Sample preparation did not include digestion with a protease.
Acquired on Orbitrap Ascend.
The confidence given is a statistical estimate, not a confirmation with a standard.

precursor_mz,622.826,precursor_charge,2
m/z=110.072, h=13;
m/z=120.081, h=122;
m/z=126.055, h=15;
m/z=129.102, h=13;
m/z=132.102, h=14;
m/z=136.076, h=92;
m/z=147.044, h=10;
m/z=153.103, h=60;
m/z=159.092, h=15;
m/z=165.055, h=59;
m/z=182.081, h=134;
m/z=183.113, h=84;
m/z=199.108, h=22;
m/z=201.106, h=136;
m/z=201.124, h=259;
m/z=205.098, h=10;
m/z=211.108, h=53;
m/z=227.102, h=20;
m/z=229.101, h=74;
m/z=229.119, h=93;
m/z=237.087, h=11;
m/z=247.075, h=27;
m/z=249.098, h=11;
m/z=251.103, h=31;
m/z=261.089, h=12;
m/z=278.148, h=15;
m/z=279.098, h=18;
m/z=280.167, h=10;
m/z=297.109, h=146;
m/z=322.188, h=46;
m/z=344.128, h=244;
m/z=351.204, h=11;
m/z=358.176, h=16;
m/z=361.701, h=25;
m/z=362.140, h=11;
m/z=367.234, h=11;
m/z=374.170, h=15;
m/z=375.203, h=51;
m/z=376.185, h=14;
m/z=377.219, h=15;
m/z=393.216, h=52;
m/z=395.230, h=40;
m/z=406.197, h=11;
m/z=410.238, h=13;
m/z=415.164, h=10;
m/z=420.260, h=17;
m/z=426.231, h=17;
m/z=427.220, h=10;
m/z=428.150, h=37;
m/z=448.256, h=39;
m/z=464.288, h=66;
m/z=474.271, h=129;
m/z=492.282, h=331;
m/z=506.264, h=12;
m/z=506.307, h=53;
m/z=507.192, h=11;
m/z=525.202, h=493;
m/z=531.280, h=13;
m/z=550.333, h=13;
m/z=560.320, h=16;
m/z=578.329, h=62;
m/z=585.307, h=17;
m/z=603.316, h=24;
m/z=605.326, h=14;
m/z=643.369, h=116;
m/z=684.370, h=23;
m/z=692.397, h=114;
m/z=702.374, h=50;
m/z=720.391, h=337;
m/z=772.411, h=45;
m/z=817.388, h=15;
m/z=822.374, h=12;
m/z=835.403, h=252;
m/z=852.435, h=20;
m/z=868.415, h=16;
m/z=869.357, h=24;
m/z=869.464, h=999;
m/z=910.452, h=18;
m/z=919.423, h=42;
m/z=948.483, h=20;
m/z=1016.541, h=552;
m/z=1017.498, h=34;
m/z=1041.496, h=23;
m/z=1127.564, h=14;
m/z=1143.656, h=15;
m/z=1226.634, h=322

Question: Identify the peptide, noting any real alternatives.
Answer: EVFPEHLARF
Match confidence: 0.99
Lower-ranked matches: none found

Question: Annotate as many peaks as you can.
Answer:
322.188,y2+
506.307,y4+
643.369,y5+
772.411,y6+
869.464,y7+
1016.541,y8+
229.119,b2+
376.185,b3+
426.231,y7-H2O++
211.108,b2-H2O+
358.176,b3-H2O+
531.280,b9-H2O++
201.124,a2+
374.170,FPE internal
110.072,imm. H
120.081,imm. F
Probably co-isolated: EVPPPTVPMDY, 2+, precursor 622.80. Ions: y1+ 182.081, y2+ 297.109, y3+ 428.150, y4+ 525.202, b7+ 720.391, y7+ 822.374, y8+ 919.423, b9+ 948.483